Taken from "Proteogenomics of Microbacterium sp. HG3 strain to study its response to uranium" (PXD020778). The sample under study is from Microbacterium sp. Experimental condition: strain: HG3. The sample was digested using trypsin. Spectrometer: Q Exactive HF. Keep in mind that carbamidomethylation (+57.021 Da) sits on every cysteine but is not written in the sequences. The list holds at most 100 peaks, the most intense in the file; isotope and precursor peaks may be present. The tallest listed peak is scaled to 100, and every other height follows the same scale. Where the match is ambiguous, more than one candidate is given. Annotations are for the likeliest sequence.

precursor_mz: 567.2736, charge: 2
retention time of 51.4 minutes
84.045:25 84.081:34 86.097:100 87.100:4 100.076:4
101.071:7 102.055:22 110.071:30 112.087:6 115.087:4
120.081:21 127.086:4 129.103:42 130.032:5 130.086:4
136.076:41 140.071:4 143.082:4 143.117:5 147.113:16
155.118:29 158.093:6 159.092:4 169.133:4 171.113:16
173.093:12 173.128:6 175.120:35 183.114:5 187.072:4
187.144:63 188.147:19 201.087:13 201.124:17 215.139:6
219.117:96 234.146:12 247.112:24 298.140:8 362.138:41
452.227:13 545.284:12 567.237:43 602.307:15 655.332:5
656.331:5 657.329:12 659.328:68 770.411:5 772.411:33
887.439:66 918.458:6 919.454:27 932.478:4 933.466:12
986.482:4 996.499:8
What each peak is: 175.120 (y1 +R) | 545.284 (y4 +PWS) | 602.307 (y5 +G) | 659.328 (y6 +G) | 772.411 (y7 +I) | 887.439 (y8 +D) | 247.112 (b2 +M[Oxidation]V) | 362.138 (b3 +D) | 158.093 (y1-17) | 183.114 (b2-64) | 298.140 (b3-64) | 219.117 (a2) | 143.117 (internal IG-28) | 171.113 (internal IG) | 86.097 (immonium L/I) | 112.087 (immonium R-17) | 159.092 (immonium W) | 87.100 (immonium L/I 13C)
Top hit: M[Oxidation]VDIGGPWSR
Assignment confidence: 0.99
Other contenders: none close
Mods: oxidation on M1
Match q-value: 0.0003
Residues whose order the peaks leave open: M1-V2, P7-S9